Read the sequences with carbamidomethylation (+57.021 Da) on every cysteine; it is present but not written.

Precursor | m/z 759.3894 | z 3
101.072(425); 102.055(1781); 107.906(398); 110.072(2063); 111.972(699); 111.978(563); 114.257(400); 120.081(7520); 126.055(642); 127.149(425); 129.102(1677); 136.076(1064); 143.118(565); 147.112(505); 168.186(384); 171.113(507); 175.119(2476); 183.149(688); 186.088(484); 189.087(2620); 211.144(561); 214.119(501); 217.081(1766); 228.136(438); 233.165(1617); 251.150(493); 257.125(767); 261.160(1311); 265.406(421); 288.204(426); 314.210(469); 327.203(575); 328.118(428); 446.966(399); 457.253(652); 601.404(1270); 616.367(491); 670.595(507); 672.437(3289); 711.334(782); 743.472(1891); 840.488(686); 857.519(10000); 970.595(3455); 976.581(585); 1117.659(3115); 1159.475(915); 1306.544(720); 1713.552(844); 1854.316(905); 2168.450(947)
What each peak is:
mz,ion
175.119,y_1+ +R
288.204,y_2+ +L
601.404,y_5+ +SLL
672.437,y_6+ +A
743.472,y_7+ +A
857.519,y_8+ +N
970.595,y_9+ +I
1117.659,y_10+ +F
217.081,b_2+ +SE
1159.475,b_10+
1306.544,b_11+ +F
840.488,y_8-NH3+
328.118,b_3-H2O+
189.087,a_2+
186.088,internal NA
233.165,internal FI-CO
257.125,internal NAA
261.160,internal FI
101.072,imm(Q)
102.055,imm(E)
120.081,imm(F)
Matches:
1) SEENKENQEAFINAASLLLR, 90%
Mods: none; Error: +0.8 ppm; Bond coverage: 9 of 19

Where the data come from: Experimental condition: organism: Treponema pedis; material: cell pellet. The protease used was trypsin. The data come from Q Exactive.